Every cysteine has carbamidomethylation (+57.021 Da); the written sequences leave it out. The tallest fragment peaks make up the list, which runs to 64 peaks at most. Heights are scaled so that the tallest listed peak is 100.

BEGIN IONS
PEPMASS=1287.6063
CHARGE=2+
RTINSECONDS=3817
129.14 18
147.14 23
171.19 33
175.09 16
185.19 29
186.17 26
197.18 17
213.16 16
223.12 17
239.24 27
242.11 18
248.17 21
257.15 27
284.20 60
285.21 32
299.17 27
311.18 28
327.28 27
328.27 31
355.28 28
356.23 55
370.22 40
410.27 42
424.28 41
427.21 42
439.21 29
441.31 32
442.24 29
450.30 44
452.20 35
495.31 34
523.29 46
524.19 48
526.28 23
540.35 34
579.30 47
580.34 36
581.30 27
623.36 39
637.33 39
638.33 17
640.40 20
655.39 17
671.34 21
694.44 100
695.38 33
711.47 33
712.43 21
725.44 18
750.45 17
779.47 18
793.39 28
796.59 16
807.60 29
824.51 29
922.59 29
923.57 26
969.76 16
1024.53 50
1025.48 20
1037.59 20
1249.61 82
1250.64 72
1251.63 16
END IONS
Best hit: VALANAGGGIVAESDPDDEVDETTTK (99%)
Modifications: none
Precursor error: -0.0 ppm
Matched intensity: 48%
Measured neutral mass: 2573.198 Da
Residues whose order the peaks leave open: V1-A2, N5-A6, A12-D15, P16-D17, V20-D21
Explained peaks: y(1)-H2O 129.14 | y(1) 147.14 | b(2) 171.19 | y(2) 248.17 | b(3) 284.20 | a(4) 327.28 | b(4) 355.28 | a(5) 441.31 | y(4) 450.30 | b(5)-NH3 452.20 | b(6)-NH3 523.29 | b(6) 540.35 | y(5) 579.30 | b(8)-NH3 637.33 | b(8)-NH3 M+1 638.33 | y(6) or b(9)-NH3 694.44 | b(9) 711.47 | y(7) 793.39 | a(10) 796.59 | b(10)-NH3 807.60 | b(10) 824.51 | y(8) 922.59 | b(11) 923.57 | y(9) 1037.59 | y(11) 1249.61 | y(11) M+1 1250.64

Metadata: In terms of species, the sample is from Mycolicibacterium smegmatis. The sample: material: whole cells; medium: Middlebrook 7H9; time: mid-exponential phase (OD600 0.8); genotype: wild type. Cleaved with trypsin. The instrument used was Orbitrap Fusion. Fragment m/z values are accurate only to about 0.5.